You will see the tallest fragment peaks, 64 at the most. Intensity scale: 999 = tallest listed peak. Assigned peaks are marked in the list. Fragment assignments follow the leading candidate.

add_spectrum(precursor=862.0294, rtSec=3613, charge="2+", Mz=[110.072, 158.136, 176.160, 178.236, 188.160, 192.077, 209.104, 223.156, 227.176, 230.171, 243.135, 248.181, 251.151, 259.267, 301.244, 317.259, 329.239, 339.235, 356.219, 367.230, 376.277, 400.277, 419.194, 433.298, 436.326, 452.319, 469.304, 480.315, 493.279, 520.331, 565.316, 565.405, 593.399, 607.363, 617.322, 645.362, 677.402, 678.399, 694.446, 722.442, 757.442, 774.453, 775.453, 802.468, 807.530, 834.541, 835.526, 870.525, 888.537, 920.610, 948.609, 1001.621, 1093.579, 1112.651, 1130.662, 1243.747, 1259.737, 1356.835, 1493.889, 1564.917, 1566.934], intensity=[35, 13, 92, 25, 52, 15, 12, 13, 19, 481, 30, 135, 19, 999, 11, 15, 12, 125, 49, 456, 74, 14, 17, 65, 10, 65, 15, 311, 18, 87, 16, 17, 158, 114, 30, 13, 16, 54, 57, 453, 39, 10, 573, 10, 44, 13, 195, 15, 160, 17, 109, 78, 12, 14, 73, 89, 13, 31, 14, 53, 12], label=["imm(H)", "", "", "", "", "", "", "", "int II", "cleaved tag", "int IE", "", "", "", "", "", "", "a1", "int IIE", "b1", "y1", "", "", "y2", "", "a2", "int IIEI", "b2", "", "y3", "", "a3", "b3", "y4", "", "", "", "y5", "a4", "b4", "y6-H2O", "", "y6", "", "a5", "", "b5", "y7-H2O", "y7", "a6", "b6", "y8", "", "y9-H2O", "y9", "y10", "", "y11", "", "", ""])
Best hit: (tmt)-HIIEILPASSGK(tmt)
Estimated probability: 0.99
PTMs: a TMT 6/10/11-plex tag on the N-terminus and a TMT 6/10/11-plex tag on K12
Monoisotopic mass: 1722.0446 Da
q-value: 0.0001
Source protein: 5-amino-6-(5-phospho-D-ribitylamino)uracil phosphatase YwtE (ywtE, P96741)
Protein's organism: Bacillus subtilis
Measured neutral mass: 1722.044 Da

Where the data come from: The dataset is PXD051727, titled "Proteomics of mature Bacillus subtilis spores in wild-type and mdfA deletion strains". Organism(s): Bacillus subtilis PY79. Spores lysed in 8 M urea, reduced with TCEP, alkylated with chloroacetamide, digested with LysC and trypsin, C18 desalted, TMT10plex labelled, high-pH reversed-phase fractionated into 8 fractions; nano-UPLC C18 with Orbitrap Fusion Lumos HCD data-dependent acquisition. Conditions of this sample: strain: PY79; material: mature spores; extract: high pH reversed-phase peptide fraction; fraction: 6. The proteins were cleaved with trypsin.